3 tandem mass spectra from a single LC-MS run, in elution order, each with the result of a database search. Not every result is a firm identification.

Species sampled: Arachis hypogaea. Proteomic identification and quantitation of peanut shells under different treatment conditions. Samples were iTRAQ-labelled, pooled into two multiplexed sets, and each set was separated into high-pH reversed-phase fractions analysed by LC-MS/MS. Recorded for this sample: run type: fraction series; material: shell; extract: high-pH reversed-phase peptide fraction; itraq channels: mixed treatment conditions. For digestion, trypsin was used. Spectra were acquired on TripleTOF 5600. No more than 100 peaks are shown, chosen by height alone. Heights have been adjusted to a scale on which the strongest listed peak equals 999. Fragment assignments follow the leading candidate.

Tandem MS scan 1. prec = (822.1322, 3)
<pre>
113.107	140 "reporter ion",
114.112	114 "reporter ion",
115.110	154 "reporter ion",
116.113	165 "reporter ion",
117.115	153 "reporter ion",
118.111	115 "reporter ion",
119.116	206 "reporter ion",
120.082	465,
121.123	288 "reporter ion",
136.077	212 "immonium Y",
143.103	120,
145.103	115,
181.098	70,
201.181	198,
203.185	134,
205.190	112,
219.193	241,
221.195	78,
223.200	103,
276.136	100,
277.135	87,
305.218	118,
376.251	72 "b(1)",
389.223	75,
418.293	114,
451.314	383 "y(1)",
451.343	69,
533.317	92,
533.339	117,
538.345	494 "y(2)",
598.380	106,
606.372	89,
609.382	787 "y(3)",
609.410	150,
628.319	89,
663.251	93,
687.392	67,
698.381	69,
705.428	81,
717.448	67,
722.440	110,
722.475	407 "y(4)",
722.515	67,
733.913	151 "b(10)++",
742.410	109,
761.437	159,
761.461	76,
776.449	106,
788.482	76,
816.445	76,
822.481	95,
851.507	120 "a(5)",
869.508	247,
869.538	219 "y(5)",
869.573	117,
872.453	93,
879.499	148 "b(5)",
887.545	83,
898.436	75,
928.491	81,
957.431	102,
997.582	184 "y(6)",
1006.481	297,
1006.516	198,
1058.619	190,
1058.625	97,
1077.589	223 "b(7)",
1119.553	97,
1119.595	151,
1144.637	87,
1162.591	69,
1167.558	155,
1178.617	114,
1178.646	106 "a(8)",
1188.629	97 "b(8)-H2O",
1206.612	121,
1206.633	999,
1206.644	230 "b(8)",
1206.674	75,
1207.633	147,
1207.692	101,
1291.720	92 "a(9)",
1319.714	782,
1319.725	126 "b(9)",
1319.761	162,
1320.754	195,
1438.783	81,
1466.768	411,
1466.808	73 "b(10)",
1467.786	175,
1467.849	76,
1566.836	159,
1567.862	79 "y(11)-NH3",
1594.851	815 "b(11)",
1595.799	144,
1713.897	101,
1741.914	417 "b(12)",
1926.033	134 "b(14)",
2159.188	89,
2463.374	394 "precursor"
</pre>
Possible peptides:
1) (itraq8)-ARPSYPTELFQFIASK(itraq8) with an M+1 precursor - 0.99

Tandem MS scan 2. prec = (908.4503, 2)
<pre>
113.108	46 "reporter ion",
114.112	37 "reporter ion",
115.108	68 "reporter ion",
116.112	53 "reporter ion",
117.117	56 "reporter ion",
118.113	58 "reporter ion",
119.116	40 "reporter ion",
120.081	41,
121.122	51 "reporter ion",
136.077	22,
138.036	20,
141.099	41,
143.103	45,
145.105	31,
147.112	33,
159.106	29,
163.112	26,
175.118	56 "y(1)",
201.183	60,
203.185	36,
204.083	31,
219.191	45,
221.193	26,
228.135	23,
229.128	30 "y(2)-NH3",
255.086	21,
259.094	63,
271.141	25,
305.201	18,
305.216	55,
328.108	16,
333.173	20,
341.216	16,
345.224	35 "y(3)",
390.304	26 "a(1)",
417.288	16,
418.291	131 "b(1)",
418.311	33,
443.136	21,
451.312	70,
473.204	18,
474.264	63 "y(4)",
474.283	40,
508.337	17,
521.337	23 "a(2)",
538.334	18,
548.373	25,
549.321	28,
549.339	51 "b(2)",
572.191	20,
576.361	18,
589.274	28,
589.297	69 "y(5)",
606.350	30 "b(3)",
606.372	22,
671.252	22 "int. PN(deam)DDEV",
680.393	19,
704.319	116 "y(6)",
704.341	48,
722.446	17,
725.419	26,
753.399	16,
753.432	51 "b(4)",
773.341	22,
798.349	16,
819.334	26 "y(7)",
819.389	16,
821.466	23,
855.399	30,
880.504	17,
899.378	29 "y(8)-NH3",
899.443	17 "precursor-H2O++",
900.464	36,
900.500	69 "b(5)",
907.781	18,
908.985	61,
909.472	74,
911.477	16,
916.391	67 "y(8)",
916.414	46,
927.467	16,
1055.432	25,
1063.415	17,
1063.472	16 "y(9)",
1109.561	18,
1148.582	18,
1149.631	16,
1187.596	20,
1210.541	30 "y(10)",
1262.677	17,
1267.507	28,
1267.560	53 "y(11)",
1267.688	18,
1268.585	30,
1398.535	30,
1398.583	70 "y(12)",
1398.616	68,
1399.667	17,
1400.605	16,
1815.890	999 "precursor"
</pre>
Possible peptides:
1) (itraq8)-LMGFFPN(deam)DDEVAR - 0.98

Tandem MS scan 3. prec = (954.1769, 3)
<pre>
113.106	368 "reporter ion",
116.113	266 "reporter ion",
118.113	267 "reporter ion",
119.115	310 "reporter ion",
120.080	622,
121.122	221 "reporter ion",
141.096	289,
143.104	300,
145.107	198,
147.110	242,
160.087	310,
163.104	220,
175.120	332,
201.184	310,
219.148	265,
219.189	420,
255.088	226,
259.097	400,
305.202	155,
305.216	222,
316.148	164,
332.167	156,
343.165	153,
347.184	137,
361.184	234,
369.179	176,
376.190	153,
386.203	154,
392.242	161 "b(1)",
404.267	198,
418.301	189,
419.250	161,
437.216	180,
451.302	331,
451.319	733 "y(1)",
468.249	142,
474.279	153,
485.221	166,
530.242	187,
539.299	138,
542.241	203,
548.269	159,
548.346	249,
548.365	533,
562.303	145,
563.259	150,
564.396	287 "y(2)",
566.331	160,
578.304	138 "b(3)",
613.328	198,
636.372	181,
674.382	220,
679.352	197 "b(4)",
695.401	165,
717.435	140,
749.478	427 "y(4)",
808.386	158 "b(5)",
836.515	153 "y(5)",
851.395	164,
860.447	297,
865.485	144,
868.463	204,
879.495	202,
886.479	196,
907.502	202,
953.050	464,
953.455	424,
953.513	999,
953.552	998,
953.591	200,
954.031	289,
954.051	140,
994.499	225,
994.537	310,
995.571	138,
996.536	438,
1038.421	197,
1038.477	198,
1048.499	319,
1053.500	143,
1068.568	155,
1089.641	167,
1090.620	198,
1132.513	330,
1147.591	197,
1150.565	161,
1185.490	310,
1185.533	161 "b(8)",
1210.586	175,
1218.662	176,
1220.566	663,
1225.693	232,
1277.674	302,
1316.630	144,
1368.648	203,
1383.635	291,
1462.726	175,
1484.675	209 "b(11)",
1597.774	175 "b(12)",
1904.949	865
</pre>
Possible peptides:
1) (itraq8)-SGETEDN(deam)FIADLSVGLASGQIK(itraq8) - 0.65
2) (itraq8)-SGETEDNFIADLSVGLASGQIK(itraq8) with an M+1 precursor - 0.15